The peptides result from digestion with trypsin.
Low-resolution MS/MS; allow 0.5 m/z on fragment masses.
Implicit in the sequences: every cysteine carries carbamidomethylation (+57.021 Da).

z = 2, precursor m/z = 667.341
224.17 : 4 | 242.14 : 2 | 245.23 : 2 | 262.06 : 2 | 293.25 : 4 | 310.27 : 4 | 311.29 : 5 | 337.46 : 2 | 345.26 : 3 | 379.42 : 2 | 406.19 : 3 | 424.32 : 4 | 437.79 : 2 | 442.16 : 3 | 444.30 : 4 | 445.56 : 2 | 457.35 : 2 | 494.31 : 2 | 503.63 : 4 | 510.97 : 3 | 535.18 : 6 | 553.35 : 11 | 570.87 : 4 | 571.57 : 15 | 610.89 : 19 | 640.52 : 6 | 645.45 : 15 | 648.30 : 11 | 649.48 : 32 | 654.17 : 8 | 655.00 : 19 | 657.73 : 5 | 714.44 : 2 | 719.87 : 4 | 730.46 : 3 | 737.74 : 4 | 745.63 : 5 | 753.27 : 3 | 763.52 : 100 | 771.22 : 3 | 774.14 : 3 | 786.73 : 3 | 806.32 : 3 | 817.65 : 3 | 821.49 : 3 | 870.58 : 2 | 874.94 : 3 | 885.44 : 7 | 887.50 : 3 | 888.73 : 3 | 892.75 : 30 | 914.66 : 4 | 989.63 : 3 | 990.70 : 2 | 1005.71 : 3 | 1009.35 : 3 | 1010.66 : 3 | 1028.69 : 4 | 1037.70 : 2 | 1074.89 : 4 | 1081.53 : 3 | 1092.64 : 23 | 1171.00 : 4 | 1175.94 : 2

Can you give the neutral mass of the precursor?
It is 1332.667 Da, since (m/z − 1.00728) × 2 gives that value.

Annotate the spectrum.
763.52: y7; 649.48: y6-NH3; 892.75: y8; 1092.64: y10; 610.89: y11++; 571.57: b5; 553.35: b5-H2O; 640.52: a6; 745.63: y7-H2O; 311.29: b3-H2O; 1028.69: b10-H2O; 224.17: b2-H2O; 424.32: b4-H2O; 888.73: b8; 345.26: y3; 1005.71: y9; 989.63: b9; 870.58: b8-H2O; 242.14: b2; 990.70: b9 M+1

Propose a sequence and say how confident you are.
(ac)-AQSLEPYGTGLR
ID confidence: 0.85